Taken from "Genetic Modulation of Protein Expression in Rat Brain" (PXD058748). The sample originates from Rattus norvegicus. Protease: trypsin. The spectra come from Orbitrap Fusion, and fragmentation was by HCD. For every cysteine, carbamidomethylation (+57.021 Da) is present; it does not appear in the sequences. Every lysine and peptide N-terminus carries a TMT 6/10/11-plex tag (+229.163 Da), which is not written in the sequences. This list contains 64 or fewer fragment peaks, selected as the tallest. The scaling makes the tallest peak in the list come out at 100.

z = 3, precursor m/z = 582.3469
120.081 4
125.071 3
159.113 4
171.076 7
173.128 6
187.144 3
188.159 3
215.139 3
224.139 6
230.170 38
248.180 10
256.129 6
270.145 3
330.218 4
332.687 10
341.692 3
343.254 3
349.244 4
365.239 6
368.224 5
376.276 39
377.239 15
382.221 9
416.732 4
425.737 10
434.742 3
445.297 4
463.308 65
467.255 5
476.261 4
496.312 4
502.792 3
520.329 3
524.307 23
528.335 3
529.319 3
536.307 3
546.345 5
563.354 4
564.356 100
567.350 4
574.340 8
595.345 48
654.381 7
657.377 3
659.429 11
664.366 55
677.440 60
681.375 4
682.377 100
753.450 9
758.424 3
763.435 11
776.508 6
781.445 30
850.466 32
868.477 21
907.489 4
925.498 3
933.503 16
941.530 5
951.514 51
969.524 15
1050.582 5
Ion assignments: 376.276 = y1 +K; 463.308 = y2 +S; 564.356 = y3 +T; 677.440 = y4 +L; 776.508 = y5 +V; 377.239 = b1 +F; 524.307 = b2 +F; 595.345 = b3 +A; 682.377 = b4 +S; 781.445 = b5 +V; 868.477 = b6 +S; 969.524 = b7 +T; 445.297 = y2-H2O; 546.345 = y3-H2O; 659.429 = y4-H2O; 330.218 = y4-H2O^2; 664.366 = b4-H2O; 763.435 = b5-H2O; 850.466 = b6-H2O; 951.514 = b7-H2O; 1050.582 = b8-H2O; 349.244 = a1; 496.312 = a2; 567.350 = a3; 654.381 = a4; 753.450 = a5; 941.530 = a7; 187.144 = int(LT-CO); 215.139 = int(LT); 120.081 = immonium F; 230.170 = tag ion
Peptide call: FFASVSTVLTSK
Confidence: 0.99
Modifications: only the fixed ones
Elemental formula: C76[13C]8H135N15[15N]2O22
Calculated monoisotopic mass: 1744.0177 Da
Share of listed intensity explained: 82%
Measured neutral mass: 1744.019 Da
Residues the ladder does not order: none